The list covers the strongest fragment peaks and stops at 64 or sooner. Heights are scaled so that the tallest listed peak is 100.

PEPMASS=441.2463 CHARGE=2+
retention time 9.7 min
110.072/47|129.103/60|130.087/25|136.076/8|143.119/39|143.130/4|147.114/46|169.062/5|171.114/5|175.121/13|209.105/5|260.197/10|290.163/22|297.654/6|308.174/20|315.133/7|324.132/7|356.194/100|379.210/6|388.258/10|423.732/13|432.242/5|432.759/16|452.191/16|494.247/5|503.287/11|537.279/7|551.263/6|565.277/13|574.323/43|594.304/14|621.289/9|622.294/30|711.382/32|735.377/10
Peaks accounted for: 147.11 = y(1) +K, 260.20 = y(2) +L, 388.26 = y(4) +GA, 503.29 = y(5) +D, 574.32 = y(6) +A, 711.38 = y(7) +H, 356.19 = y(7)++, 171.11 = b(2) +GI, 308.17 = b(3) +H, 379.21 = b(4) +A, 494.25 = b(5) +D, 551.26 = b(6) +G, 622.29 = b(7) +A, 735.38 = b(8) +L, 129.10 = y(1)-H2O, 130.09 = y(1)-NH3, 290.16 = b(3)-H2O, 143.12 = a(2), 594.30 = a(7), 432.24 = parent-H2O++, 209.11 = int. HA, 315.13 = int. ADGA, 324.13 = int. HAD, 110.07 = imm H
Assignment: GIHADGALK, 0.99
Modified residues: none | Elemental formula: C38H64N12O12 | Monoisotopic mass: 880.4767 Da | Precursor mass error: +1.6 ppm | Share of listed intensity explained: 84% | Bond coverage: 7 of 8 | Termini: one end was not made by the enzyme | Order taken from the database: G1-I2

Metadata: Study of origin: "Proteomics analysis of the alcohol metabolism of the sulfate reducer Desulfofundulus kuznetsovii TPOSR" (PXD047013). This one is from Desulfofundulus sp. TPOSR. Sample conditions: strain: TPOSR (DSM 110707); genome: GCF_011393055.1; material: cells; treatment: methanol (20 mM) as electron donor; time: mid-exponential phase. Proteins were subjected to digestion with trypsin. Spectra were acquired by HCD fragmentation; the instrument was Orbitrap Exploris 480.